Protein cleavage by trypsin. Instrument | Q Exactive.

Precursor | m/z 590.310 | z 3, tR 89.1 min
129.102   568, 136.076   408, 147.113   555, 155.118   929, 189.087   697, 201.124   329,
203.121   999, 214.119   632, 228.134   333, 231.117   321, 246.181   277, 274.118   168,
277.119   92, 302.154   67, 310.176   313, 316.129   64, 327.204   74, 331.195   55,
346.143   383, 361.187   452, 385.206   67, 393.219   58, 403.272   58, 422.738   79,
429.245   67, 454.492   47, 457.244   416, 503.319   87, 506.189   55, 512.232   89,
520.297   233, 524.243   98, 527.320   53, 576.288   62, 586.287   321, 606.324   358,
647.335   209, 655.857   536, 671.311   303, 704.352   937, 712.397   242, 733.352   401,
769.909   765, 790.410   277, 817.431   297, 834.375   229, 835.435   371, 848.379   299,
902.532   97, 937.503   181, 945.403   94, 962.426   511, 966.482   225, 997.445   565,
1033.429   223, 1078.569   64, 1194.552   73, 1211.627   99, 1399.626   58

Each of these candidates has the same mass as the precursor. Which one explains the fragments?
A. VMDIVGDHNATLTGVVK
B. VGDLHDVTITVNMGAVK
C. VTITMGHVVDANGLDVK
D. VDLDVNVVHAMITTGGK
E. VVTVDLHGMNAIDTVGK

Which one? A, VMDIVGDHNATLTGVVK.

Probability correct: 0.90
Peak assignments: 129.102 y1-H2O, 147.113 y1, 203.121 a2, 231.117 b2, 246.181 y2, 346.143 b3, 385.206 int(DIVG), 503.319 y5, 520.297 y10 2+, 606.324 y12 2+, 647.335 y13-NH3 2+, 655.857 y13 2+, 712.397 y14 2+, 769.909 y15 2+, 835.435 y16 2+, 902.532 y9, 1211.627 y12
Likely also present: AIYYFYGER, charge 2, m/z 591.28; its peaks: 524.243 y4, 671.311 y5, 834.375 y6, 997.445 y7